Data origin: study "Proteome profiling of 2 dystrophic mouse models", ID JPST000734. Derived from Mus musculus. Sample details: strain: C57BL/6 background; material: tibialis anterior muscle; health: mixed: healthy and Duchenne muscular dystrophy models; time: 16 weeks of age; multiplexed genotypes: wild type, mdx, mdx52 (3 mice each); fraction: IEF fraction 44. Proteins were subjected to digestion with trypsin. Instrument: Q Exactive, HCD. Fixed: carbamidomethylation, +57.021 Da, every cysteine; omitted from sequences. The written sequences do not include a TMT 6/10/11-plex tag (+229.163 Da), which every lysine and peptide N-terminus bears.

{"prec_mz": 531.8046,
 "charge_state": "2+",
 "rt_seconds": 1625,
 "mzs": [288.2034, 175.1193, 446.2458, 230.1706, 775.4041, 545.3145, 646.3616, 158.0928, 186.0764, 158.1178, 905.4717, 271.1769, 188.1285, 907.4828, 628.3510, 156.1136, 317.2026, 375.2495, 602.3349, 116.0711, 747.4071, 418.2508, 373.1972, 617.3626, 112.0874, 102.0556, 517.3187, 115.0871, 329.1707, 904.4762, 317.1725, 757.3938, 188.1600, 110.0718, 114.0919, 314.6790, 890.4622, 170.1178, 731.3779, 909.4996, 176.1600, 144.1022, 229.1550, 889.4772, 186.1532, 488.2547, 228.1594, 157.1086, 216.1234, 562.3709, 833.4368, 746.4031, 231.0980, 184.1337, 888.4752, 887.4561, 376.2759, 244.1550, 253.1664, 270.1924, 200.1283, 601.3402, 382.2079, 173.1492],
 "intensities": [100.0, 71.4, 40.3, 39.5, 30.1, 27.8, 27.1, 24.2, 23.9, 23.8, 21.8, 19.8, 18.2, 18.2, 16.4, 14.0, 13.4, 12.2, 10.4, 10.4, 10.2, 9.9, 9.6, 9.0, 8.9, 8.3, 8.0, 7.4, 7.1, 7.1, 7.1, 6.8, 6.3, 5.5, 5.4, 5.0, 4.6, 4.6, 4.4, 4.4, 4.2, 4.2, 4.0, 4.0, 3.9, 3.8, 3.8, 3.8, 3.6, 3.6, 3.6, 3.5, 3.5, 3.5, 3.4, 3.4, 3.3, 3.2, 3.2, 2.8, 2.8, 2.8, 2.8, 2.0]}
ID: SEVTELR, very high
PTMs: only the fixed ones | Calculated monoisotopic mass: 1061.5920 Da | Mass error: +2.5 ppm | Observed mass: 1061.595 Da
Peak identities:
| m/z | ion |
|---|---|
| 288.2034 | y2 |
| 175.1193 | y1 |
| 446.2458 | b2 |
| 230.1706 | intact tag |
| 775.4041 | b5 |
| 545.3145 | b3 |
| 646.3616 | b4 |
| 158.0928 | y1-NH3 |
| 271.1769 | y2-NH3 |
| 628.3510 | b4-H2O |
| 317.2026 | b1 |
| 747.4071 | a5 |
| 418.2508 | a2 |
| 617.3626 | y5 |
| 112.0874 | Imm-R-NH3 |
| 102.0556 | Imm-E |
| 517.3187 | a3 |
| 757.3938 | b5-H2O |
| 157.1086 | y1-H2O |
| 746.4031 | y6 |
| 231.0980 | TE internal |
| 270.1924 | y2-H2O |